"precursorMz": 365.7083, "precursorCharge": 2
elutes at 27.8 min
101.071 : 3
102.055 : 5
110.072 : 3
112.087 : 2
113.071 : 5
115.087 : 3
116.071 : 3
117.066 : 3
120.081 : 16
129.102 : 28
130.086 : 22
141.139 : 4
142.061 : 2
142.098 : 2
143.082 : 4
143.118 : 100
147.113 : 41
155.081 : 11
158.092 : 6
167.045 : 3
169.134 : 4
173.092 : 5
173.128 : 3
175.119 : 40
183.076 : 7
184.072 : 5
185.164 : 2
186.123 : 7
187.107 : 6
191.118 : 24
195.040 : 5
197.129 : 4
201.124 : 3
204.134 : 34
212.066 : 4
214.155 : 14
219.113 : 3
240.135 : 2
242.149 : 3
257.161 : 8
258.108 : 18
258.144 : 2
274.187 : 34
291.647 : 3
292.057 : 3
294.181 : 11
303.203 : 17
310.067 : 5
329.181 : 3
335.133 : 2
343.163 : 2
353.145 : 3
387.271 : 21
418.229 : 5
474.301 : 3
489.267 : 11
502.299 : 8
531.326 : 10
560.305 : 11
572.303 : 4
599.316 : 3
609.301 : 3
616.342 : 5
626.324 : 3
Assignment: EQGLVGK
Certainty: 0.80
Competing matches: anything else (0.20)
Measured neutral mass: 729.402 Da
Annotated peaks: 147.113 is y1+, 204.134 is y2+, 129.102 is y1-H2O+, 130.086 is y1-NH3+, 258.108 is b2+, 303.203 is y3+, 186.123 is y2-H2O+, 187.107 is y2-NH3+, 102.055 is a1+, 101.071 is immonium Q

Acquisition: The specimen is from Mus musculus. Conditions of this sample: strain: C57BL/6J; material: hippocampus; time: 7 days after status epilepticus induction. Digestion: trypsin. The mass spectrometer used for acquisition was Q Exactive.